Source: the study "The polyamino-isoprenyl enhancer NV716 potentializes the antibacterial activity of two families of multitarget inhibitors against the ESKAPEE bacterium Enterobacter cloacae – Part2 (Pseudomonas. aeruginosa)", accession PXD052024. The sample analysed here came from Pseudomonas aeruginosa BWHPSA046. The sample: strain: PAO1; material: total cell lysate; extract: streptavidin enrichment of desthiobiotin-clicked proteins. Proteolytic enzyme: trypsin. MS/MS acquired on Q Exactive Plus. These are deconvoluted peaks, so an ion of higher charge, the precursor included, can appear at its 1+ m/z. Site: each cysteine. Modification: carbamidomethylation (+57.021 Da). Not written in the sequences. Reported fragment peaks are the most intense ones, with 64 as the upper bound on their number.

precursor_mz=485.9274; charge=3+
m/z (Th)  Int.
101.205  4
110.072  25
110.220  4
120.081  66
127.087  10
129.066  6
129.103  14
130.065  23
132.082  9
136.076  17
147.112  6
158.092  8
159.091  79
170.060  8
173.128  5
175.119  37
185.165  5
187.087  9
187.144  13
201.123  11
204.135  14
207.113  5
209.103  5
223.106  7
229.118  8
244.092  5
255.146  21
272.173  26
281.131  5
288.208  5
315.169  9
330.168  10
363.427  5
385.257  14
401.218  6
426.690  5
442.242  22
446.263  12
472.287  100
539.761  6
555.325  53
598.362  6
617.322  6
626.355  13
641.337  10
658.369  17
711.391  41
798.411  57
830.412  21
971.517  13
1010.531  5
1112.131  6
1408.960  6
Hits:
1) RLDGLAGDWSLPR (confidence 99%)
Theoretical neutral mass: 1454.7630 Da | Error: -1.8 ppm | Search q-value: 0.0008 | Protein match: Precorrin-6Y C(5,15)-methyltransferase [decarboxylating] (cobL, Q9HZU0) | Species: Pseudomonas aeruginosa | Observed mass: 1454.760 Da
Peak identities: 127.09 -> b2-NH3++, 129.07 -> AG internal, 158.09 -> y1-NH3, 159.09 -> immonium W, 173.13 -> SL-CO internal, 175.12 -> y1, 201.12 -> SL internal, 229.12 -> LD internal, 244.09 -> AGD internal, 255.15 -> y2-NH3, 272.17 -> y2, 385.26 -> y3, 442.24 -> b4, 472.29 -> y4, 555.33 -> b5, 626.36 -> b6, 641.34 -> b12++, 658.37 -> y5, 798.41 -> b8, 830.41 -> y7